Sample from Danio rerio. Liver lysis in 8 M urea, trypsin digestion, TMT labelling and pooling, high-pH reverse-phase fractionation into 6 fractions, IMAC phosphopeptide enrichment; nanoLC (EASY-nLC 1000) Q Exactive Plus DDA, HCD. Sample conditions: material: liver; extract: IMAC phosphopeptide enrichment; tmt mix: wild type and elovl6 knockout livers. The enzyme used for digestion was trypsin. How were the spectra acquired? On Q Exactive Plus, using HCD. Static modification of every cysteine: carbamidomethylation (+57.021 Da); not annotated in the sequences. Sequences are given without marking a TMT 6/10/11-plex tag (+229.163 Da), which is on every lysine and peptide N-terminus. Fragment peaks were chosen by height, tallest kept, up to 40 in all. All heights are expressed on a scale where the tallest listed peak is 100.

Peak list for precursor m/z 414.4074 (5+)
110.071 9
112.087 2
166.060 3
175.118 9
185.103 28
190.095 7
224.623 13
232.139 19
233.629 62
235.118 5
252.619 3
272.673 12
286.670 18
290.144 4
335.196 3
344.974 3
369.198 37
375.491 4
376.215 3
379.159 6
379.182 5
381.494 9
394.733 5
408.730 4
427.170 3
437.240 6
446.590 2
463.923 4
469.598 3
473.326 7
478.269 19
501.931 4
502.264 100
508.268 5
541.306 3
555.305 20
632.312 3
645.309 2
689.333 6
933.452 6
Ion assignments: 233.629 [y4^2+]; 369.198 [y3]; 185.103 [y3^2+]; 555.305 [b3-17]; 232.139 [y2]; 286.670 [b3^2+]; 110.071 [immonium H]; 175.118 [y1]; 437.240 [b6^2+]; 235.118 [internal PH]; 408.730 [b5^2+]; 335.196 [b4^2+]; 376.215 [b8^3+]; 112.087 [immonium R-17]
Candidate: RGEPFGPRPPS[Phospho]DPHGR
Reliability: secure
Close rivals: n/a
Chemical formula: C84[13C]4H136N28[15N]O27P; Share of listed intensity explained: 48%; Bonds covered: 9 of 15; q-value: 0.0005; Protein: Transport and Golgi organization protein 1 homolog (mia3, F1R5N2); Location: 1648-1663; Measured neutral mass: 2067.001 Da; Residues whose order the peaks leave open: R1-E3, P7-R8, P9-D12